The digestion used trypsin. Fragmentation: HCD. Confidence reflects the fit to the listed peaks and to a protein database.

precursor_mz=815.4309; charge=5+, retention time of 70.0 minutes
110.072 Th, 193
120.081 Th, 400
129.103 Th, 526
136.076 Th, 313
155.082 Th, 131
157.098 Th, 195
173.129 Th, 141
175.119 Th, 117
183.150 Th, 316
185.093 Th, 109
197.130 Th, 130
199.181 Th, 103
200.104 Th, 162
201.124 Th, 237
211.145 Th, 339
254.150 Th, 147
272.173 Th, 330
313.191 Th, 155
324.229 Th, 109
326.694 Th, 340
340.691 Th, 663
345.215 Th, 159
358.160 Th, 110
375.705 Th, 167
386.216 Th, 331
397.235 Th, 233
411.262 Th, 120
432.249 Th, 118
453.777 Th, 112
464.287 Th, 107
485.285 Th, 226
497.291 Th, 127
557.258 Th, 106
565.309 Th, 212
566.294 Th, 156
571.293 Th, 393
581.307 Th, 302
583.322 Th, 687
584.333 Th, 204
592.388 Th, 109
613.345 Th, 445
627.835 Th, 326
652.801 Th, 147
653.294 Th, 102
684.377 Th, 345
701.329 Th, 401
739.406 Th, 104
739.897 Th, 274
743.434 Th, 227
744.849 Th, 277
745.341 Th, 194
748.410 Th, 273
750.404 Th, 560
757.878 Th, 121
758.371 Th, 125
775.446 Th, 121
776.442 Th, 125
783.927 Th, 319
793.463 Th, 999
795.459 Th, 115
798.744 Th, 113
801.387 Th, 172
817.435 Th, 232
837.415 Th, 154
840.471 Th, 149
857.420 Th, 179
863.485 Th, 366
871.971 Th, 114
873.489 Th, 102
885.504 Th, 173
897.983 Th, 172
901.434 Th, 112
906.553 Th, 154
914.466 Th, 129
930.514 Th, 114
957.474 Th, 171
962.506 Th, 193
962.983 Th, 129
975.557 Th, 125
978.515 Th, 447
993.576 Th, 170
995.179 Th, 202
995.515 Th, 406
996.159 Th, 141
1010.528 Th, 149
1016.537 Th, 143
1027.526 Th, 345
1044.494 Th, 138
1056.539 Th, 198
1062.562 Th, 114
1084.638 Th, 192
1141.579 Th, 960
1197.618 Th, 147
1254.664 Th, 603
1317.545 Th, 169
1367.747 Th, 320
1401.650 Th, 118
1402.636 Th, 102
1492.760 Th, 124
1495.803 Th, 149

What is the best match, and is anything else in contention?
NSKPGVPLISPPPHHDIYSIEDLAQLIYDLHQVNPR, firm

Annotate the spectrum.
793.463 (b8), 1141.579 (y9), 583.322 (b6), 340.691 (b7++), 1254.664 (y10), 750.404 (y6), 129.103 (GV-CO internal), 978.515 (y8), 613.345 (y5), 995.515 (y25+++ M+1), 571.293 (y9++), 863.485 (y7), 684.377 (y11++), 1027.526 (y26+++), 211.145 (PL internal), 386.216 (y3), 272.173 (y2), 627.835 (y10++), 1367.747 (y11), 783.927 (y13++), 183.150 (PL-CO internal), 136.076 (immonium Y), 739.897 (y12-NH3++), 748.410 (y12++), 201.124 (IS internal), 397.235 (b8++), 485.285 (y4), 565.309 (b6-H2O), 995.179 (y25+++), 1056.539 (y27+++), 157.098 (GV internal), 962.506 (y16++), 110.072 (immonium H), 897.983 (y15++), 993.576 (b10), 375.705 (y6++), 200.104 (AQ internal), 566.294 (b6-NH3), 313.191 (SKP internal), 906.553 (b9), 1010.528 (b19-NH3++), 1495.803 (y12), 840.471 (y14++), 254.150 (PGV internal), 1197.618 (b22++), 173.129 (IS-CO internal), 155.082 (PG internal), 197.130 (VP internal), 497.291 (b10++), 975.557 (b10-H2O), 775.446 (b8-H2O), 411.262 (PLIS internal), 432.249 (y7++), 175.119 (y1), 1062.562 (y18++), 798.744 (b22+++), 453.777 (b9++), 358.160 (IED internal), 185.093 (SP internal), 324.229 (PLI internal), 464.287 (PGVPL internal), 739.406 (y12-H2O++)